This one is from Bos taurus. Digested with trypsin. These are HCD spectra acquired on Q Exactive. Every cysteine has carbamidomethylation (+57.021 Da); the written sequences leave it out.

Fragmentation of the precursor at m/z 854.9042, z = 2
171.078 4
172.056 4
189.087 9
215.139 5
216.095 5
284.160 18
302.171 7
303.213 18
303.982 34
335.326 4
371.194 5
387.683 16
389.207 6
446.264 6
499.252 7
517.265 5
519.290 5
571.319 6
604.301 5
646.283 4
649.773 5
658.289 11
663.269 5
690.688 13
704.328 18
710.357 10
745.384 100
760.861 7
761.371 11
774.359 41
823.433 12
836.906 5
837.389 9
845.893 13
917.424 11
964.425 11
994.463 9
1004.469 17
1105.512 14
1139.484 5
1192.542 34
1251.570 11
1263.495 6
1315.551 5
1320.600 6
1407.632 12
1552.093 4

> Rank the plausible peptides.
{"STISQSTSGDPETDRK": 0.99}

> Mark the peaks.
303.213 y2, 519.290 y4, 745.384 y6, 917.424 y8, 1004.469 y9, 1105.512 y10, 1192.542 y11, 1320.600 y12, 1407.632 y13, 704.328 y13^2, 760.861 y14^2, 189.087 b2, 302.171 b3, 389.207 b4, 517.265 b5, 604.301 b6, 964.425 b10, 171.078 b2-H2O, 284.160 b3-H2O, 371.194 b4-H2O, 499.252 b5-H2O, 774.359 b8-H2O, 845.893 precursor-H2O^2, 215.139 internal TI